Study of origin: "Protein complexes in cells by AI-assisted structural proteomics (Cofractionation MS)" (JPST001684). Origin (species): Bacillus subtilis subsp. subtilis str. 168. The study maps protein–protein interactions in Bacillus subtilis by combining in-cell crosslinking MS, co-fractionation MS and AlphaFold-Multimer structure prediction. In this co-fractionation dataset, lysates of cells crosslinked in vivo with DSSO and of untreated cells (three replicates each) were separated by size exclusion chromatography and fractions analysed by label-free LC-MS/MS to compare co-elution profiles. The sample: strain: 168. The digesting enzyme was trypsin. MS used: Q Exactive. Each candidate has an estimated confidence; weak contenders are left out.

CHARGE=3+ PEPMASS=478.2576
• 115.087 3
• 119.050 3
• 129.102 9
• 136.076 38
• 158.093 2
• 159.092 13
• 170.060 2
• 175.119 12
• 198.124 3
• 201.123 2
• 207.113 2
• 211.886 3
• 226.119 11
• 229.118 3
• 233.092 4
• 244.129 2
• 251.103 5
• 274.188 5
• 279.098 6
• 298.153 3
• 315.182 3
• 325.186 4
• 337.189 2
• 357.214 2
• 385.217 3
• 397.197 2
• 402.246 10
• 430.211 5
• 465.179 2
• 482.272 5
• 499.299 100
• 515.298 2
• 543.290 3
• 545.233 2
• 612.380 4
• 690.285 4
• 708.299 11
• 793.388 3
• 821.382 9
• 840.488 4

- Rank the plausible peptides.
  YDWKDILPQVR [99%]

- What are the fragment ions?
  136.08: immonium Y
158.09: y1-17
159.09: immonium W
175.12: y1
198.12: int(PQ-28)
201.12: int(DI-28)
226.12: int(PQ)
229.12: int(DI)
244.13: int(KD)
251.10: a2
274.19: y2
279.10: b2
315.18: int(WK)
325.19: int(PQV)
357.21: int(KDI)
385.22: y3-17
402.25: y3
430.21: int(DWK)
465.18: b3
482.27: y4-17
499.30: y4
543.29: int(WKDI)
545.23: int(DWKD)
612.38: y5
690.29: b5-18
708.30: b5
793.39: a6
821.38: b6
840.49: y7

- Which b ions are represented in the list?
  b2, b3, b5 and b6.